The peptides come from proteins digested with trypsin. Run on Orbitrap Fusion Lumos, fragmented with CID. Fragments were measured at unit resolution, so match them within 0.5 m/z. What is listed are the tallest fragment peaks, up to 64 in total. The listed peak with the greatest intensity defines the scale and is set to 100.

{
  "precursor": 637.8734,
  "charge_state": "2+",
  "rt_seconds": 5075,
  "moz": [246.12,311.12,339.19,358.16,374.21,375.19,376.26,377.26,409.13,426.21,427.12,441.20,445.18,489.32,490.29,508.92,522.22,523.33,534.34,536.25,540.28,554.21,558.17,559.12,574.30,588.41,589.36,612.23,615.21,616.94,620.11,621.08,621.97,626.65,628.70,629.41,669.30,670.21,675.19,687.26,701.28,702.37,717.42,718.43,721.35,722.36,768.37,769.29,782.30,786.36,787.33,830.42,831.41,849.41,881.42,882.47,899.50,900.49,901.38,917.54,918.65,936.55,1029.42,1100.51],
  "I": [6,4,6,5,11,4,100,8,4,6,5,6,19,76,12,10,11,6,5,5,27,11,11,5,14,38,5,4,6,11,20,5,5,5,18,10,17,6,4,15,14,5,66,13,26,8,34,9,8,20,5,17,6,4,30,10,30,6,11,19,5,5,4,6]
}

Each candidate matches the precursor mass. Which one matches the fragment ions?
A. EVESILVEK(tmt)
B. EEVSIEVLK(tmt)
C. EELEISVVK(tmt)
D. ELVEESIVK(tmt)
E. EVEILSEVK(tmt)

The peptide is EEVSIEVLK(tmt) (B). Totals of matched b and y ions: 9 for A, 13 for B, 5 for C, 5 for D and 5 for E.

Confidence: almost certain, 99%
Peak assignments: 358.16: b3 | 376.26: y1 | 377.26: y1 isotope | 445.18: b4 | 489.32: y2 | 490.29: y2 isotope | 508.92: y7++ | 540.28: b5-H2O | 558.17: b5 | 559.12: b5 isotope | 588.41: y3 | 589.36: y3 isotope | 628.70: precursor-H2O++ | 669.30: b6-H2O | 670.21: b6-H2O isotope | 687.26: b6 | 717.42: y4 | 718.43: y4 isotope | 768.37: b7-H2O | 769.29: b7-H2O isotope | 786.36: b7 | 787.33: b7 isotope | 830.42: y5 | 831.41: y5 isotope | 881.42: b8-H2O | 882.47: b8-H2O isotope | 899.50: b8 | 917.54: y6 | 918.65: y6 isotope